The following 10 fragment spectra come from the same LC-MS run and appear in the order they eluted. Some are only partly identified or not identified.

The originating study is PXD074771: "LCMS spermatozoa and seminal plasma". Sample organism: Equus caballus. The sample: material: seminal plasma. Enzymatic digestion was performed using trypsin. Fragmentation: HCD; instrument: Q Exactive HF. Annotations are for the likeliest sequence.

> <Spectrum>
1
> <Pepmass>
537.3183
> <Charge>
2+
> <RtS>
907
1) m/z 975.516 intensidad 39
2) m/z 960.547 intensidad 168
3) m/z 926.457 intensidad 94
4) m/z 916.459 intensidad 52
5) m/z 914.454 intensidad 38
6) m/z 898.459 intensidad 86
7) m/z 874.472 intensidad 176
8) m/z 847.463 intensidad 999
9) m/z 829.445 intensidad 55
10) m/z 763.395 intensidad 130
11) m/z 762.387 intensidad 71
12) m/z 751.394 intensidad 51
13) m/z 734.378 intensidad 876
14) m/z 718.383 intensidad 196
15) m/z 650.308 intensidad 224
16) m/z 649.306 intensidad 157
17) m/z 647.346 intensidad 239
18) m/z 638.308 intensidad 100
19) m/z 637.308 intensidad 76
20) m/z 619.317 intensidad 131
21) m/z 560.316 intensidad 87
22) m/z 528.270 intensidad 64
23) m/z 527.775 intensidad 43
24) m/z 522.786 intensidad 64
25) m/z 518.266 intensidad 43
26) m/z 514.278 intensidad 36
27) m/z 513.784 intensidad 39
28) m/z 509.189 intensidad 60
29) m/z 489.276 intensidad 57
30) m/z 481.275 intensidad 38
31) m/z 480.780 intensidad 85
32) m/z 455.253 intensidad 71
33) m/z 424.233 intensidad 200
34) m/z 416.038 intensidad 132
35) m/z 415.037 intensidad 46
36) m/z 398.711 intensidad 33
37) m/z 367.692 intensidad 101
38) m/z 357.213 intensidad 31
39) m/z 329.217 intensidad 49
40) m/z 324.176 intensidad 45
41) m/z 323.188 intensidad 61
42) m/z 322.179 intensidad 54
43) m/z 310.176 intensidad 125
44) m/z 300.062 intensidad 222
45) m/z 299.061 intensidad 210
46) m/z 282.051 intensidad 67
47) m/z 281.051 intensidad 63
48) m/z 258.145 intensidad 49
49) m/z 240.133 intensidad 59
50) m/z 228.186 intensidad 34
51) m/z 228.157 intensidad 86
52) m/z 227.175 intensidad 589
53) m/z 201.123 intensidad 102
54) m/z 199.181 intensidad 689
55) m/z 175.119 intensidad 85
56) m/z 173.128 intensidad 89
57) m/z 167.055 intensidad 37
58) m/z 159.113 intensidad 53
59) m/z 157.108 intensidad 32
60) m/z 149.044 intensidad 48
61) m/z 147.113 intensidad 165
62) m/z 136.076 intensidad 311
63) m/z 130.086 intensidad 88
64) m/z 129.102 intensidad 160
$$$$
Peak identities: y1-H2O = 157.108 | internal LS-CO = 173.128 | y1 = 175.119 | a2 = 199.181 | internal LS = 201.123 | b2 = 227.175 | y5++ = 324.176 | y6++ = 367.692 | y7++ = 424.233 | y8++ = 480.780 | y3 = 489.276 | y4 = 560.316 | y5 = 647.346 | y6 = 734.378 | y7-H2O = 829.445 | y7 = 847.463 | y8 = 960.547
Possible identities:
1) ILLSSAK[+57.0215]ER, 65%
2) ILLSSAKE[+57.0215]R, 10%
3) anything else, 25%
Precursor neutral mass: 1072.622 Da

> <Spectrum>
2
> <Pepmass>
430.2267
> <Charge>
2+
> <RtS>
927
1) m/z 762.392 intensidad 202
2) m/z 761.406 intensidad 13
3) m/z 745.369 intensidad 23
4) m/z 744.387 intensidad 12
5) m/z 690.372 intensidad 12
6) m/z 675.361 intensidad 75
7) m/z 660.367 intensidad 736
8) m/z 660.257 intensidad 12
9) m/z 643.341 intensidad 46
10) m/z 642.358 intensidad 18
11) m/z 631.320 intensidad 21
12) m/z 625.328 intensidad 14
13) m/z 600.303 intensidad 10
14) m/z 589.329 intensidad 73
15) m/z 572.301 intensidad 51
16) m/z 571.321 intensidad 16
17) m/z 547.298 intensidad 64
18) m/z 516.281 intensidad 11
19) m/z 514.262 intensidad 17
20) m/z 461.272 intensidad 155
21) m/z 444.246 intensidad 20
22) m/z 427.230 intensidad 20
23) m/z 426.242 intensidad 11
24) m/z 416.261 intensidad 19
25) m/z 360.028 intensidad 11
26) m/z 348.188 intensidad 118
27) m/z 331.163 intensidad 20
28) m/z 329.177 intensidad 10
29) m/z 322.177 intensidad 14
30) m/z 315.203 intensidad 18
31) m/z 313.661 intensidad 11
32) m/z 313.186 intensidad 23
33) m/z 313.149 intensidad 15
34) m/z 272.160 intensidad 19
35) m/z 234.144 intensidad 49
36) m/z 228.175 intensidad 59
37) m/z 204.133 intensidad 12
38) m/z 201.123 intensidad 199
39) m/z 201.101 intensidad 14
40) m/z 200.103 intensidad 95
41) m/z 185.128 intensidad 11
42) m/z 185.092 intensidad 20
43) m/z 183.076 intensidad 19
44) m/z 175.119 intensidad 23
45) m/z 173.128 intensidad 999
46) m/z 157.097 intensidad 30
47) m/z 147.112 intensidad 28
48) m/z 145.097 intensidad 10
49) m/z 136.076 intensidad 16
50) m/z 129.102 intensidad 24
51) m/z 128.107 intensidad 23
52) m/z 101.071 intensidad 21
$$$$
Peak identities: Q immonium = 101.071 | a2 = 157.097 | y1 = 175.119 | b2 = 185.092 | b3 = 313.149 | y3 = 416.261 | y4 = 547.298 | y5 = 675.361 | y6-H2O = 744.387 | y6-NH3 = 745.369 | y6 = 762.392
Possible identities:
1) PSQMQLR, 75%
2) anything else, 25%
Precursor neutral mass: 858.439 Da

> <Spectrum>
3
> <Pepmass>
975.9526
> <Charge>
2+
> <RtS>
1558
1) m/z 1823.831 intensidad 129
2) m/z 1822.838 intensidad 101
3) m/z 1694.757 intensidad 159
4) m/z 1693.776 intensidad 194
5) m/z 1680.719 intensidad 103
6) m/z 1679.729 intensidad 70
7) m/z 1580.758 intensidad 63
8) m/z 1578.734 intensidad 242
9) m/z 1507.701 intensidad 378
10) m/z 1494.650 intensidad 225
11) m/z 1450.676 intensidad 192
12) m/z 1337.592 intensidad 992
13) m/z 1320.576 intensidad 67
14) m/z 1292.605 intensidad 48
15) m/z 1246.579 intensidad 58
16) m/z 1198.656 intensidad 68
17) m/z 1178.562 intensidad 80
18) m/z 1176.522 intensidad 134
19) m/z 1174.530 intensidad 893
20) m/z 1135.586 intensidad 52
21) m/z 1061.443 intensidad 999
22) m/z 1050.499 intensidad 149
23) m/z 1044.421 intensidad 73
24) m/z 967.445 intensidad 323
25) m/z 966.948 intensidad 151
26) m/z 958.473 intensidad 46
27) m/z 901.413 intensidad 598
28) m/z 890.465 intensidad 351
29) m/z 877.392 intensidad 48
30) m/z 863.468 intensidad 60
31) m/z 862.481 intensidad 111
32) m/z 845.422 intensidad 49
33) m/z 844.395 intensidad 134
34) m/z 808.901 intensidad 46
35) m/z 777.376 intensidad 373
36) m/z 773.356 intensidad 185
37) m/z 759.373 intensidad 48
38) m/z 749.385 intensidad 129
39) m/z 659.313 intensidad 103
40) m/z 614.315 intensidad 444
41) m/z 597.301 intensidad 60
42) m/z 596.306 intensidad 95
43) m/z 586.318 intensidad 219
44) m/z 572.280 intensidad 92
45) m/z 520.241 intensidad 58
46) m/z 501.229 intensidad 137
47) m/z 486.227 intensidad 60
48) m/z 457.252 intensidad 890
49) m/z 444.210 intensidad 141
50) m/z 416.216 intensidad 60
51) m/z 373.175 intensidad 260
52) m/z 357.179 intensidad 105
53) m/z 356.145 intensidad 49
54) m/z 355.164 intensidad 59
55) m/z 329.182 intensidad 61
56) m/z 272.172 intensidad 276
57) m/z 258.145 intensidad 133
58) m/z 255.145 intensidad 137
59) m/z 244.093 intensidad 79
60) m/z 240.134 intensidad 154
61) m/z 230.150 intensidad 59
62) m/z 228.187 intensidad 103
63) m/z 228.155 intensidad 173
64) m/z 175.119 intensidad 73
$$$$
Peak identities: y1 = 175.119 | a2 = 230.150 | b2-H2O = 240.134 | internal DAG = 244.093 | y2-NH3 = 255.145 | b2 = 258.145 | y2 = 272.172 | b3-H2O = 355.164 | b3-NH3 = 356.145 | internal DAGL = 357.179 | b3 = 373.175 | a4 = 416.216 | b4 = 444.210 | y4 = 457.252 | b5 = 501.229 | y5 = 572.280 | a6 = 586.318 | b6-H2O = 596.306 | b6 = 614.315 | y6 = 659.313 | a7 = 749.385 | b7-H2O = 759.373 | y7 = 773.356 | b7 = 777.376 | y8 = 844.395 | b8 = 890.465 | y9 = 901.413 | precursor-H2O++ = 966.948 | precursor-NH3++ = 967.445 | y10-NH3 = 1044.421 | b9 = 1050.499 | y10 = 1061.443 | y11 = 1174.530 | b11 = 1178.562 | b12 = 1292.605 | y12-NH3 = 1320.576 | y12 = 1337.592 | y13 = 1450.676 | b14 = 1494.650 | y14 = 1507.701 | y15 = 1578.734 | b16 = 1679.729 | b16 isotope = 1680.719 | y16 = 1693.776
Possible identities:
1) KEDAGLYLC[+57.0215]GANSDGQPR, 75%
2) anything else, 25%
Precursor neutral mass: 1949.891 Da

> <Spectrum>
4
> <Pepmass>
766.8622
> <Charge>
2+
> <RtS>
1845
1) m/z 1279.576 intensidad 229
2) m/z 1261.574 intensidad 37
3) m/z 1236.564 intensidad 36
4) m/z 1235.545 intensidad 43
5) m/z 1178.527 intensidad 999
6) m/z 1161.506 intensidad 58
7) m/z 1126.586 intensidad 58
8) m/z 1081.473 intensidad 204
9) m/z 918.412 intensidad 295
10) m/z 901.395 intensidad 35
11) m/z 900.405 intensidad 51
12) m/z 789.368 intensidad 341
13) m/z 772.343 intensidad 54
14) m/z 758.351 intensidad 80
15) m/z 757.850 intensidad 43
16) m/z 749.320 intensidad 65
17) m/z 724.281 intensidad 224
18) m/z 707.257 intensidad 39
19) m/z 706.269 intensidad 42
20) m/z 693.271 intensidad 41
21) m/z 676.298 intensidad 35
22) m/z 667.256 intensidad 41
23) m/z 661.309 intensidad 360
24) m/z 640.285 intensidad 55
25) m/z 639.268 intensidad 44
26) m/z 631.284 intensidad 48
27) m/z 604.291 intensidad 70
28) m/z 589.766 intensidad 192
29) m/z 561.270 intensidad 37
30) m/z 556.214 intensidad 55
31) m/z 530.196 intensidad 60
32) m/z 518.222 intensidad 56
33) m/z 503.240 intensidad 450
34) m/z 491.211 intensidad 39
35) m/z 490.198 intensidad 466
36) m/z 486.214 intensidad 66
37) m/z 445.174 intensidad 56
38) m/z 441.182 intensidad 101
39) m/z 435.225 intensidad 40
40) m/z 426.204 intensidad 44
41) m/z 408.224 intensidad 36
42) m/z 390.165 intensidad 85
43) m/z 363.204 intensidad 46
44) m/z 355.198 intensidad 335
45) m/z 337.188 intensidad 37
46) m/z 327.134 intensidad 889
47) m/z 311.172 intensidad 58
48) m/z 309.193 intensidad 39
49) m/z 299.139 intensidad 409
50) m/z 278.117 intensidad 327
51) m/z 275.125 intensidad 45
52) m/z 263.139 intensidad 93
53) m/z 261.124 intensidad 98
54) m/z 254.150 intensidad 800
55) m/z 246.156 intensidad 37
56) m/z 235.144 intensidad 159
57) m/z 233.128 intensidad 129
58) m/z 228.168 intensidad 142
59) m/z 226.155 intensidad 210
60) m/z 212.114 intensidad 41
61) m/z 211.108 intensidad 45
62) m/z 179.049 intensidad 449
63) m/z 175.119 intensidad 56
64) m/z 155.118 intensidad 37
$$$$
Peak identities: y1 = 175.119 | a2 = 226.155 | internal PY-CO = 233.128 | y2 = 246.156 | b2 = 254.150 | internal PY = 261.124 | b3-H2O = 337.188 | b3 = 355.198 | internal PYE = 390.165 | b4-NH3 = 435.225 | y4-NH3 = 486.214 | internal TPYE = 491.211 | y4 = 503.240 | internal PYEQ = 518.222 | y10++ = 589.766 | y5 = 604.291 | y11-H2O++ = 631.284 | y11++ = 640.285 | y6 = 661.309 | internal PYEQGT = 676.298 | precursor-H2O++ = 757.850 | precursor-NH3++ = 758.351 | y7-NH3 = 772.343 | y7 = 789.368 | y8-H2O = 900.405 | y8 = 918.412 | y9 = 1081.473 | y10-NH3 = 1161.506 | y10 = 1178.527 | y11-H2O = 1261.574 | y11 = 1279.576
Possible identities:
1) [+26.0157]-INTPYEQGTPC[+57.0215]AR, 80%
2) anything else, 20%
Precursor neutral mass: 1531.710 Da

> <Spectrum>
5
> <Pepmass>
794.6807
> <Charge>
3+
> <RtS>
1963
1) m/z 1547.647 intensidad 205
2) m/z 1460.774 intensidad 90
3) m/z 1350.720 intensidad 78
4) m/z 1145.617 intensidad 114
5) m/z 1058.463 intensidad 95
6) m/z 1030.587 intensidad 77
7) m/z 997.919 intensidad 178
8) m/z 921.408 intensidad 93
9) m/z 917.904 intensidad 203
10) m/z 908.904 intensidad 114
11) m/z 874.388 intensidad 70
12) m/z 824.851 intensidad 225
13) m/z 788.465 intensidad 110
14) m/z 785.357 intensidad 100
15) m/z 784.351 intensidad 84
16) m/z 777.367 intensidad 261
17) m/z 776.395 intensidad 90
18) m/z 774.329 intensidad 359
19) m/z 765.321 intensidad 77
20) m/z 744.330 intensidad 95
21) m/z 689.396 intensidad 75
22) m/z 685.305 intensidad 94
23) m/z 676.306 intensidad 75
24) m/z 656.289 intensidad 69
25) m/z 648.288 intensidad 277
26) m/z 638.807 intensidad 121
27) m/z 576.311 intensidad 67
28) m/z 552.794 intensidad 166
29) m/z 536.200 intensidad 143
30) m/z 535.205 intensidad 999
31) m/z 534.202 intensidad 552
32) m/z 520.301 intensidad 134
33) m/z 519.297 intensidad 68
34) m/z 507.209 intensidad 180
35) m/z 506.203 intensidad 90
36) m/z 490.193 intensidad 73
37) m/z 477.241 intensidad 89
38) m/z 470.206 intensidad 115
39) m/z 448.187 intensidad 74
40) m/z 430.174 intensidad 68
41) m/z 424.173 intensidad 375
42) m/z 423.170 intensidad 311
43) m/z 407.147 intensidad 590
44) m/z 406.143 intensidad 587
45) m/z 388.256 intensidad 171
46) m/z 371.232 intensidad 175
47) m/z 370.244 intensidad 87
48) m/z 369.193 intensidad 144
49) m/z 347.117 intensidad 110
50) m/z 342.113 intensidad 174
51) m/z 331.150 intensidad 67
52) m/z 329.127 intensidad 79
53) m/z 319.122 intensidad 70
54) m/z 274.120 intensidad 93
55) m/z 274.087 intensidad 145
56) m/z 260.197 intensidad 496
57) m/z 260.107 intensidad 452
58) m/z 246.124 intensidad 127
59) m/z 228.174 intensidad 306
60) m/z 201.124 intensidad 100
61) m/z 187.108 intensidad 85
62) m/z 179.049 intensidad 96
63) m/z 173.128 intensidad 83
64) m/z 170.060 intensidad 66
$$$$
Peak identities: a2 = 173.128 | y1 = 179.049 | b2 = 201.124 | y2 = 342.113 | b3-H2O = 369.193 | internal C[+57.0215]SVT = 448.187 | y3 = 470.206 | internal PNYD = 490.193 | y4 = 656.289 | y12-H2O++ = 765.321 | y12++ = 774.329 | y6 = 784.351 | y6 isotope = 785.357 | y13++ = 824.851 | y14++ = 874.388 | y15-H2O++ = 908.904 | y15++ = 917.904 | y7 = 921.408 | y16++ = 997.919 | y8 = 1058.463 | y12 = 1547.647
Possible identities:
1) ISWC[+57.0215]SVTPNYDHHGAWKYC[+57.0215] isolated at M+1, 99%
Modifications: carbamidomethylation on C4 and carbamidomethylation on C19
Explained intensity: 24%
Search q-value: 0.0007
Precursor neutral mass: 2381.020 Da (M+1 peak)
Order not fixed by the main ion series: I1-S2, P8-D11, G14-A15

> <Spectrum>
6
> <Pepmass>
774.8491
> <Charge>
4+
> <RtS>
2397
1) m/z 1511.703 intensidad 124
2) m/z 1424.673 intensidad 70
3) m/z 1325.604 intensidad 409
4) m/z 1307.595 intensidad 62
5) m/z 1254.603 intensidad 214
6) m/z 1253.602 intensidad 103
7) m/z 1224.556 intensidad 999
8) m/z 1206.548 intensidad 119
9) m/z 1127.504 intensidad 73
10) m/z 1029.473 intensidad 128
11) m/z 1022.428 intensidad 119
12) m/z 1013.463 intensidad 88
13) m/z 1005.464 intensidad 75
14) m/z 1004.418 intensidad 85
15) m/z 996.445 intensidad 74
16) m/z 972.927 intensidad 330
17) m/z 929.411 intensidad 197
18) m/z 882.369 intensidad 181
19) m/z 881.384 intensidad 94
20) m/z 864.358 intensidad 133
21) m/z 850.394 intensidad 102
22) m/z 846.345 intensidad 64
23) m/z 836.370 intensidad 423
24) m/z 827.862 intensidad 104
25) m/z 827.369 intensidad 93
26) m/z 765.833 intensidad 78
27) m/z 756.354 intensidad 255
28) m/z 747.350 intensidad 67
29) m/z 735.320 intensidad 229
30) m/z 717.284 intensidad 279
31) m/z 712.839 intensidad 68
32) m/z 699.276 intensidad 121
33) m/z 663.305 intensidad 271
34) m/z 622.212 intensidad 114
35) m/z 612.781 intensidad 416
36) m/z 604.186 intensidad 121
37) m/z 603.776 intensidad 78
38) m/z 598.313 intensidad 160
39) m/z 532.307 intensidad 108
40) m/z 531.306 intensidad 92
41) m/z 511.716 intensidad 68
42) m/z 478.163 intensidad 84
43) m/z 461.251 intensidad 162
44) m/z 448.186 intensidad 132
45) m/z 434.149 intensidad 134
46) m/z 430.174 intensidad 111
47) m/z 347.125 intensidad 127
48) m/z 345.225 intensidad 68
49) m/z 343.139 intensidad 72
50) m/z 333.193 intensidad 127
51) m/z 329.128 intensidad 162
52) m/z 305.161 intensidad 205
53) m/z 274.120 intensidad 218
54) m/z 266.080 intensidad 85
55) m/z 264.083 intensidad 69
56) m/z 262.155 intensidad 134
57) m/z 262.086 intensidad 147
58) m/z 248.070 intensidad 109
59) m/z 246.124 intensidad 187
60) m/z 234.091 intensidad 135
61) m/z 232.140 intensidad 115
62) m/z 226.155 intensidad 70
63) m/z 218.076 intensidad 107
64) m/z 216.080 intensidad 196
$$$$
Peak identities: a2 = 234.091 | internal SW-CO = 246.124 | internal C[+57.0215]S = 248.070 | b2 = 262.086 | internal SW = 274.120 | y2 = 333.193 | internal SWC[+57.0215] = 434.149 | internal C[+57.0215]SVT = 448.186 | y4 = 461.251 | b4 = 478.163 | y5 = 598.313 | y10-H2O++ = 603.776 | y10++ = 612.781 | b6 = 622.212 | y11++ = 663.305 | b12++ = 712.839 | b7-H2O = 717.284 | y13-H2O++ = 747.350 | y13++ = 756.354 | b14-H2O++ = 827.369 | b14-NH3++ = 827.862 | b14++ = 836.370 | y7 = 850.394 | b8-H2O = 864.358 | b8 = 882.369 | y15++ = 929.411 | y16++ = 972.927 | y8 = 1013.463 | y17++ = 1029.473 | y9 = 1127.504 | y10-H2O = 1206.548 | y10 = 1224.556 | y11-H2O = 1307.595 | y11 = 1325.604 | b12 = 1424.673 | y13 = 1511.703
Possible identities:
1) C[+57.0215]TTDGSLFRISWC[+57.0215]SVTPNYDHHGAWK isolated at M+1, 90%
Modifications: carbamidomethylation on C1 and carbamidomethylation on C13
Explained intensity: 68%
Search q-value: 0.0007
Precursor neutral mass: 3095.367 Da (M+1 peak)
Order not fixed by the main ion series: C1-T2, T3-D4, G5-S6, L7-F8, D20-H21, G23-A24, W25-K26

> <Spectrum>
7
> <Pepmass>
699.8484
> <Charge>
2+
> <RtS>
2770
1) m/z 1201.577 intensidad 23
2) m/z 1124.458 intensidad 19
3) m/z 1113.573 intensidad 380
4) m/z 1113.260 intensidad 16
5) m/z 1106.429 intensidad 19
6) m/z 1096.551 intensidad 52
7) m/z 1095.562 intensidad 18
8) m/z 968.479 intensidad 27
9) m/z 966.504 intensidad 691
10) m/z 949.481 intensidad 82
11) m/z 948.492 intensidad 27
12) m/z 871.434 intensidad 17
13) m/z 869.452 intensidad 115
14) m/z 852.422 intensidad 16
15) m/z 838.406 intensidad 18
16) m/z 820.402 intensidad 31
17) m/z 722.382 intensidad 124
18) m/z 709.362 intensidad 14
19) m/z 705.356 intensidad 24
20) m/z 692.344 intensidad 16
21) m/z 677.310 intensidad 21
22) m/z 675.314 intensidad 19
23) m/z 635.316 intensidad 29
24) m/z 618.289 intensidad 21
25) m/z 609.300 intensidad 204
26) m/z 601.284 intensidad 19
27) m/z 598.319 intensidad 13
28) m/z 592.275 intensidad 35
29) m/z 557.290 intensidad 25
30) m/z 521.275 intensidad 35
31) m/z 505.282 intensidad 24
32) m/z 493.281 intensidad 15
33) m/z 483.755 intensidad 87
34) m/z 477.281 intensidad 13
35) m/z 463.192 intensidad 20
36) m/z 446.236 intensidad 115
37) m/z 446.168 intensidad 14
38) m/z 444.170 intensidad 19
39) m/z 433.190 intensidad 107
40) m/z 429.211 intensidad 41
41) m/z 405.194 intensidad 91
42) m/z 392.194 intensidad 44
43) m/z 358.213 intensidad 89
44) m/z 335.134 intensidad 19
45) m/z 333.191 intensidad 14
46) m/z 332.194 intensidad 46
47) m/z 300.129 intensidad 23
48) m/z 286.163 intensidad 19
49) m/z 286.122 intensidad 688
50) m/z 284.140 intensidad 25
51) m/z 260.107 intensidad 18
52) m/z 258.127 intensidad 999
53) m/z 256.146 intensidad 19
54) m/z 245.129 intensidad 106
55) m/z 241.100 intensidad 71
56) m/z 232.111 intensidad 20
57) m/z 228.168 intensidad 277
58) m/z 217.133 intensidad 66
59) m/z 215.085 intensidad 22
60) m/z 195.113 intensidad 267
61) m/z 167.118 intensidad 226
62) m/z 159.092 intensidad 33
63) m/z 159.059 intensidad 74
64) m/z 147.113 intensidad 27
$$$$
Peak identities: y1 = 147.113 | a1 = 159.059 | internal FP-CO = 217.133 | internal FP = 245.129 | a2 = 258.127 | b2 = 286.122 | internal NGQ = 300.129 | y3 = 332.194 | internal YNG = 335.134 | internal PFI = 358.213 | internal FPF = 392.194 | a3 = 405.194 | y4-NH3 = 429.211 | b3 = 433.190 | y4 = 446.236 | internal YNGQ = 463.192 | y8++ = 483.755 | internal FPFI = 505.282 | internal PFIY = 521.275 | y9++ = 557.290 | y5-NH3 = 592.275 | y5 = 609.300 | internal PFIYN = 635.316 | b5 = 677.310 | internal PFIYNG = 692.344 | y6-NH3 = 705.356 | y6 = 722.382 | y7-NH3 = 852.422 | y7 = 869.452 | y8-NH3 = 949.481 | y8 = 966.504 | y9-NH3 = 1096.551 | y9 = 1113.573
Possible identities:
1) [+26.0157]-C[+57.0215]VFPFIYNGQK, 85%
2) anything else, 15%
Modifications: an acetaldehyde adduct on the N-terminus and carbamidomethylation on C1
Explained intensity: 77%
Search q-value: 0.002
Precursor neutral mass: 1397.682 Da
Order not fixed by the main ion series: C1-V2, G9-Q10

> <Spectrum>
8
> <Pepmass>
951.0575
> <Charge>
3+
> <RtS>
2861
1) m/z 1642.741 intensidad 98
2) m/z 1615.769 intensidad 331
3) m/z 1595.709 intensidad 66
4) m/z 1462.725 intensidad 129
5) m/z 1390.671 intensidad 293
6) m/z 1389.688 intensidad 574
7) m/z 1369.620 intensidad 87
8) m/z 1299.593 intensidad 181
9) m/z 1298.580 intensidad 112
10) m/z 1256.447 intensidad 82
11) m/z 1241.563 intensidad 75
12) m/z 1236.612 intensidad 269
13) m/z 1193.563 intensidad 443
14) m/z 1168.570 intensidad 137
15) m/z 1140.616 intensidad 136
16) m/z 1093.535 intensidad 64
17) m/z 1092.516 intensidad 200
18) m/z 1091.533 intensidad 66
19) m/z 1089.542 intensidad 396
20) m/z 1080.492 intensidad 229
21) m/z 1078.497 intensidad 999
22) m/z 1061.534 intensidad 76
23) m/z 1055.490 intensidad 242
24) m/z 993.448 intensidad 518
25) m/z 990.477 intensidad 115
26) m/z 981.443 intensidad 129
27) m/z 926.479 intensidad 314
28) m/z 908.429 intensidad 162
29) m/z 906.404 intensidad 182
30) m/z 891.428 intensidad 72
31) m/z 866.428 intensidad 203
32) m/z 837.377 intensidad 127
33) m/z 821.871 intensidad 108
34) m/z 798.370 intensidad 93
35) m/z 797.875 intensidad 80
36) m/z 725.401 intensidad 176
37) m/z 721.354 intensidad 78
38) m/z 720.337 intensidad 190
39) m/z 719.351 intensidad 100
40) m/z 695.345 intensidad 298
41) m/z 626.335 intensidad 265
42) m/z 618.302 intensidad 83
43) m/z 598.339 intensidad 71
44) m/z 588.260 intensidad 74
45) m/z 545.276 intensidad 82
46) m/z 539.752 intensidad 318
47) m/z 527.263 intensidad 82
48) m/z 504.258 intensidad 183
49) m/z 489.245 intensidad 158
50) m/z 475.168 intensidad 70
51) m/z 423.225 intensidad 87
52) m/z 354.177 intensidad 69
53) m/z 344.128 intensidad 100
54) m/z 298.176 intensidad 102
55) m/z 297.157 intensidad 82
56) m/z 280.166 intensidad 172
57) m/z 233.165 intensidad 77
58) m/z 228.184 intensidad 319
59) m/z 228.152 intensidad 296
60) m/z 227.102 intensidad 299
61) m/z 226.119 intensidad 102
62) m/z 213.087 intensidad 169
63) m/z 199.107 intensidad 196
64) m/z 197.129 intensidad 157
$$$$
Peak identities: internal PGA = 226.119 | internal PGAA = 297.157 | internal PGAAG = 354.177 | y4 = 504.258 | y9++ = 539.752 | y5 = 618.302 | y6 = 719.351 | y15++ = 797.875 | y15++ isotope = 798.370 | y7 = 866.428 | y8 = 981.443 | y9 = 1078.497 | y10 = 1241.563 | y11 = 1298.580 | y11 isotope = 1299.593 | y12 = 1369.620
Possible identities:
1) DGSDYEGWC[+57.0215]WPGAAGYPDFTNPTMR isolated at M+1, 90%
Modifications: carbamidomethylation on C9
Explained intensity: 24%
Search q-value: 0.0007
Precursor neutral mass: 2850.151 Da (M+1 peak)
Order not fixed by the main ion series: D1-W10, P11-A13, P22-R25

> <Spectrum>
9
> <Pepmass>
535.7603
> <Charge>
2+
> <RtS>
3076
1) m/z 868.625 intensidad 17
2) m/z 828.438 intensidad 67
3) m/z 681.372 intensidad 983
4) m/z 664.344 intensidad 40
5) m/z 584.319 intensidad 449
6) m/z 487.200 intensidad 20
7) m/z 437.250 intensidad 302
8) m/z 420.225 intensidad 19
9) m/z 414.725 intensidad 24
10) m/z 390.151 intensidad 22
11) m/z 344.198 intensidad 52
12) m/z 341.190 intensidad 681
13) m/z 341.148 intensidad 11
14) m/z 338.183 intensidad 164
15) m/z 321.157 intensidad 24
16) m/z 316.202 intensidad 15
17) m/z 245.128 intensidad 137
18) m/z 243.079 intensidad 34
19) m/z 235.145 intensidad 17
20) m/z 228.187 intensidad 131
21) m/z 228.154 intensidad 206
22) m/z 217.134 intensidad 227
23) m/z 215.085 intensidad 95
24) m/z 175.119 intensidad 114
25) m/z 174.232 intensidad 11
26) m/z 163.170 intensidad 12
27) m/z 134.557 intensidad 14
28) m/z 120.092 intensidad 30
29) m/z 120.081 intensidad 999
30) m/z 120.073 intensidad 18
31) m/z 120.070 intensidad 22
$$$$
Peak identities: F immonium = 120.081 | y1 = 175.119 | a2 = 215.085 | internal FP-CO = 217.134 | b2 = 243.079 | internal FP = 245.128 | y2-NH3 = 321.157 | y2 = 338.183 | y5++ = 341.190 | internal VFP = 344.198 | b3 = 390.151 | y6++ = 414.725 | y3-NH3 = 420.225 | y3 = 437.250 | b4 = 487.200 | y4 = 584.319 | y5-NH3 = 664.344 | y5 = 681.372 | y6 = 828.438
Possible identities:
1) C[+39.9949]VFPFVYR, 75%
2) anything else, 25%
Precursor neutral mass: 1069.506 Da

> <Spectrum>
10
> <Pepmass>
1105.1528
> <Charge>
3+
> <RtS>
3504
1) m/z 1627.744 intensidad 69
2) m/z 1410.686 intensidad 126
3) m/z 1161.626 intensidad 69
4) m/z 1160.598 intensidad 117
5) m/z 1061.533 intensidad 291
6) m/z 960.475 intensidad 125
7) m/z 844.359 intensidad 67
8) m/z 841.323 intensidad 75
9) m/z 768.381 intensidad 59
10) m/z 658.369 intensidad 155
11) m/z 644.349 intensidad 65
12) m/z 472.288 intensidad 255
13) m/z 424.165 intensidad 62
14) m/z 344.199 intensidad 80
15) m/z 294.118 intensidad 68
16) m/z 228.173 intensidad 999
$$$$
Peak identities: y4 = 472.288 | y5 = 658.369 | y8 = 960.475 | y9 = 1061.533 | y10 = 1160.598 | y12 = 1410.686 | y14 = 1627.744
Possible identities:
1) WDMEDIM[+15.9949]LMGDFNAGC[+57.0215]SYVTSSQWPSIR isolated at M+1, 30%
2) WDM[+15.9949]EDIMLMGDFNAGC[+57.0215]SYVTSSQWPSIR isolated at M+1, 25%
3) WDMEDIMLM[+15.9949]GDFNAGC[+57.0215]SYVTSSQWPSIR isolated at M+1, 25%
4) W[+15.9949]DMEDIMLMGDFNAGC[+57.0215]SYVTSSQWPSIR isolated at M+1, 5%
Precursor neutral mass: 3312.437 Da (M+1 peak)